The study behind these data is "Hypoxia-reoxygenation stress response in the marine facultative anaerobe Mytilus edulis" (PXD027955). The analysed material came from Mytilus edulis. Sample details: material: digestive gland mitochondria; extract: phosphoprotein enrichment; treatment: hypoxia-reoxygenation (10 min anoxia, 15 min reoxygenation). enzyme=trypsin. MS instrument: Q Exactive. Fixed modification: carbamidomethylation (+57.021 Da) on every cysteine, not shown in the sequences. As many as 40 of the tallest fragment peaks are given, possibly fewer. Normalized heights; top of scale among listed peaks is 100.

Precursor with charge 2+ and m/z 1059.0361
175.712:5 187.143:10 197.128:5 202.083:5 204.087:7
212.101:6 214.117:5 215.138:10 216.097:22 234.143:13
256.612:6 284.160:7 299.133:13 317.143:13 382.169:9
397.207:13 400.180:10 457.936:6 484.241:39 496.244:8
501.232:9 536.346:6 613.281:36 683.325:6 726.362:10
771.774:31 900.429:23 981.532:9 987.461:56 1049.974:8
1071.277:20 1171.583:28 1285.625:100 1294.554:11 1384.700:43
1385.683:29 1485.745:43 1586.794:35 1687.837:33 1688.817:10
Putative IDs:
1. ITSQTTTVNLASSSIESYSK - 0.99
Mods: none
Explained intensity: 74%
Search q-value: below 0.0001
Protein match: Dolichyl-diphosphooligosaccharide--protein glycosyltransferase subunit 1 (MEDL_18296, A0A8S3R481)
Protein positions: 703-722
Stretches of unproven order: I1-T2, S3-Q4, L10-A11, S19-K20
Peak labels:
y2	234.143
y3	397.207
y4	484.241
y5	613.281
y6	726.362
y8	900.429
y9	987.461
y11	1171.583
y12	1285.625
y13	1384.700
y14	1485.745
y15	1586.794
y16	1687.837
b2	215.138
b2-H2O	197.128
b3-H2O	284.160
a2	187.143
internal VN	214.117
internal SQ	216.097
internal TSQ-H2O	299.133
internal TSQ	317.143